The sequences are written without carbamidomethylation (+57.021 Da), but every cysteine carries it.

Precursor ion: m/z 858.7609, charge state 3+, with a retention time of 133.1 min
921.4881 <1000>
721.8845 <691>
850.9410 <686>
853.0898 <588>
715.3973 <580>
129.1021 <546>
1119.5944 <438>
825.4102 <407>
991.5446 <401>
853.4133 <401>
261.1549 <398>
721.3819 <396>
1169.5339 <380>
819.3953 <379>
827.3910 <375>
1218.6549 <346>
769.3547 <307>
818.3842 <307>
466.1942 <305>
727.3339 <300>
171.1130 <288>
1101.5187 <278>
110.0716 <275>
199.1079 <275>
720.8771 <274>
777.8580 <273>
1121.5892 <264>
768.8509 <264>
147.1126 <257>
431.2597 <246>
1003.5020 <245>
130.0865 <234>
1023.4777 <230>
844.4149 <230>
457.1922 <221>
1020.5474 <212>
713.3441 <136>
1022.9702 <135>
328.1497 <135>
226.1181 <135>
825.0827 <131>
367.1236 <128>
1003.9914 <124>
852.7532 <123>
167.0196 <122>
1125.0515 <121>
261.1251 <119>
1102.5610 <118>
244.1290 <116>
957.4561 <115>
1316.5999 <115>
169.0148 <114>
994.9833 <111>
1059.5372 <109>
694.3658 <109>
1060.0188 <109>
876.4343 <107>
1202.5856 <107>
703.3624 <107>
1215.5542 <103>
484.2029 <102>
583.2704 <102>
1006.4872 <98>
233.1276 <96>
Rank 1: TPEELQAERN[Deamidated]FHTVPYMVGINK
Conf.: 0.90
Other candidates: TPEELQ[Deamidated]AERNFHTVPYMVGINK, 0.05
Positional isomers that this scan does not fully resolve.
Modified residues: deamidation on N10 | Monoisotopic mass: 2573.2584 Da | Precursor error: +0.9 ppm | Intensity explained: 50% | Bonds covered: 13 of 21 | Species: Homo sapiens | Neutral mass: 2573.261 Da
Assigned peaks for the first candidate: 921.4881 -> y8+, 853.0898 -> parent-NH3+++, 129.1021 -> y1-H2O+, 261.1549 -> y2+, 1169.5339 -> b10+, 827.3910 -> b14++, 769.3547 -> b13-NH3++, 818.3842 -> b14-H2O++, 727.3339 -> b12++, 171.1130 -> a2+, 110.0716 -> immonium H, 199.1079 -> b2+, 777.8580 -> b13++, 1121.5892 -> y10+, 768.8509 -> b13-H2O++, 147.1126 -> y1+, 431.2597 -> y4+, 130.0865 -> y1-NH3+, 1023.4777 -> b17++ isotope, 457.1922 -> b4+, 1020.5474 -> y9+, 1022.9702 -> b17++, 328.1497 -> b3+, 852.7532 -> parent-H2O+++, 244.1290 -> y2-NH3+, 957.4561 -> b16++, 1316.5999 -> b11+, 1059.5372 -> y18++, 694.3658 -> y12-H2O++, 703.3624 -> y12++

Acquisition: Species: Homo sapiens. The sample: method: Q Exactive, LC-MS/MS. Digestion of the proteins employed trypsin. Dissociation method: HCD.